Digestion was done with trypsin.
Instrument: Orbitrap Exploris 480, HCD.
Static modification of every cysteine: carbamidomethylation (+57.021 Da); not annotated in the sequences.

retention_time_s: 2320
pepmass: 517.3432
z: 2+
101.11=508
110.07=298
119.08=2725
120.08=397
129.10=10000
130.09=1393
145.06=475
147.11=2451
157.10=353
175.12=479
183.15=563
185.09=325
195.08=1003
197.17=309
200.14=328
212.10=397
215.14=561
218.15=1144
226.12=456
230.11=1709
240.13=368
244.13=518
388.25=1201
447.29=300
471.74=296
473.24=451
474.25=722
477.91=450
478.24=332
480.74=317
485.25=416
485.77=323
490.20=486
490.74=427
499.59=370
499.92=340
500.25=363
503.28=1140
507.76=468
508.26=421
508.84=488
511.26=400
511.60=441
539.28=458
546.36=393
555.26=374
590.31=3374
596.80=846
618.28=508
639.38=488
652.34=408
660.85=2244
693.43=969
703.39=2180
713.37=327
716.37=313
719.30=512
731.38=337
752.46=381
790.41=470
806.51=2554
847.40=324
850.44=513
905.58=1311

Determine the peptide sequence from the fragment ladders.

Precursor record: m/z 517.3432 | charge 2+ | neutral mass 1032.672 Da.

With water plus a proton (19.018) as the starting point, the y ladder from the C-terminus reads:
y1 147.11: +128.09 = K
y 447.29: +300.18 = an open gap
y 546.36: +99.07 = V
y 693.43: +147.07 = F
y 806.51: +113.08 = L/I
y 905.58: +99.07 = V
Gap between the last y ion and the whole peptide (MH+): 128.10 = K

These steps get as far as KVLFV(300.18 Da)K, leaving the gaps open. L is written for L/I.

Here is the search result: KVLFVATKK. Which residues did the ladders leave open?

ATK accounts for the 300.18 gap (calc. 300.180).
The peptide's calculated mass is 1032.670 Da.

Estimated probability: 0.99
Ion assignments: a1 at 101.11 | immonium F at 120.08 | y1-H2O at 129.10 | y1-NH3 at 130.09 | y1 at 147.11 | y4 at 447.29 | y5 at 546.36 | y6 at 693.43 | y7 at 806.51 | y8 at 905.58